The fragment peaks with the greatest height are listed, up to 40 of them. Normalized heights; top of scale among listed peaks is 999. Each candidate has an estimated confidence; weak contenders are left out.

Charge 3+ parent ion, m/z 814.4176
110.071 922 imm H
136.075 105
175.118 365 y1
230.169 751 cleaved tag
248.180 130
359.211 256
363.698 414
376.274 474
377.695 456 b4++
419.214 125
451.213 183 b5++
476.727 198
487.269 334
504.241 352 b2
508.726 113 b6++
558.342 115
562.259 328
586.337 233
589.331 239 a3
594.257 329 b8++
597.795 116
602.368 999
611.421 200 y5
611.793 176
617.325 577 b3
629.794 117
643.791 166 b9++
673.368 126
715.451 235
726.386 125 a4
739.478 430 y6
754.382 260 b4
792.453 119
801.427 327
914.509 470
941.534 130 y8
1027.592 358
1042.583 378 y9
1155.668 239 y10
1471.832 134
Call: (tmt)-C(cam)NLHM(ox)N(deam)GNVITSDQPILLR
Certainty: 98%
Modifications: a TMT 6/10/11-plex tag on the N-terminus, carbamidomethylation on C1, oxidation on M5 and deamidation on N6; Calculated mass: 2440.2406 Da; Share of listed intensity explained: 51%; Backbone bonds with an ion: 12 of 18; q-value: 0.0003; Species: Mus musculus; Observed mass: 2440.231 Da; Stretches of unproven order: C1-N2, G7-N8, S12-D13, P15-L18

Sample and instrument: The sample analysed here came from Mus musculus. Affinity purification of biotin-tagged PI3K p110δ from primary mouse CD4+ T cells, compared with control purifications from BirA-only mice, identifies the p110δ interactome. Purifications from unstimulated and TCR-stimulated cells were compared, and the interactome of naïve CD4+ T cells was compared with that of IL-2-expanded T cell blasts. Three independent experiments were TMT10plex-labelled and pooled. Streptavidin pull-down of p110δ-AviTag or control from lysates; in-gel trypsin digestion; TMT10plex labelling; high-pH reversed-phase fractionation; nLC-MS/MS on Q Exactive Plus with HCD. Conditions of this sample: material: CD4+ T cell blasts; extract: streptavidin affinity purification; mixed: p110δ-AviTag vs control pull-down, unstimulated vs TCR-stimulated. enzyme=trypsin. Instrument: Q Exactive Plus (fragmentation by HCD).